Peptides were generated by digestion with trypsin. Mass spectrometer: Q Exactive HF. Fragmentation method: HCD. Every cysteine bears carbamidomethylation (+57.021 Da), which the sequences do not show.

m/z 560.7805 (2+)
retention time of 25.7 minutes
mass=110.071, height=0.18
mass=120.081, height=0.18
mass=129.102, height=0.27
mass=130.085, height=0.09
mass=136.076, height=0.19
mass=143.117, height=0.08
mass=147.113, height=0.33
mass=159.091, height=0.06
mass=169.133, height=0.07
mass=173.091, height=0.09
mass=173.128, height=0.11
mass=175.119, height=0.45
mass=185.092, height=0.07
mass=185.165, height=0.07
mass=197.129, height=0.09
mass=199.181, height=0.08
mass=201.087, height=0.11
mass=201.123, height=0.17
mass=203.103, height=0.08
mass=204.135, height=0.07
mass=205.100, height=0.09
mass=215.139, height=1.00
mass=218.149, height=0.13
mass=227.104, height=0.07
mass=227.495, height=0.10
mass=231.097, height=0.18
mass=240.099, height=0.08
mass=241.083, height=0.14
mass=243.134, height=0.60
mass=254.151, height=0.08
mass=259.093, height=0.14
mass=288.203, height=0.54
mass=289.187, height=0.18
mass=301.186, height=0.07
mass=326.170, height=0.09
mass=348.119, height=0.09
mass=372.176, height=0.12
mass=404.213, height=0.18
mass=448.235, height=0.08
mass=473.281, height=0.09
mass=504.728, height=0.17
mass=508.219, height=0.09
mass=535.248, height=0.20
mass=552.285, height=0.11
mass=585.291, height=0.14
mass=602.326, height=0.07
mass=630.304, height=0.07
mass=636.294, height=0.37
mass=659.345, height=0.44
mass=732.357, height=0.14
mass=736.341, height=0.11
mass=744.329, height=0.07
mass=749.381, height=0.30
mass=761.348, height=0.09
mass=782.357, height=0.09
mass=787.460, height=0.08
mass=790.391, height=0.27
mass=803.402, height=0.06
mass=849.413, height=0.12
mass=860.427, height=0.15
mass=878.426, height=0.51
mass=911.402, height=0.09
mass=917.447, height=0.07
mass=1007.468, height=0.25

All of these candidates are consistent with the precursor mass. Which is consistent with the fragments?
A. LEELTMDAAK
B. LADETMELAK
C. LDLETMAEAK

LEELTMDAAK, candidate A. For the b and y ions, the match counts are 11 for A, 3 for B and 3 for C.

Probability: 99%
Annotated peaks:
147.113: y1
218.149: y2
289.187: y3
404.213: y4
535.248: y5
636.294: y6
749.381: y7
878.426: y8
1007.468: y9
243.134: b2
372.176: b3
129.102: y1-H2O
130.085: y1-NH3
201.123: y2-NH3
732.357: y7-NH3
860.427: y8-H2O
215.139: a2
231.097: EE-CO internal
241.083: EE-H2O internal
259.093: EE internal
348.119: TMD internal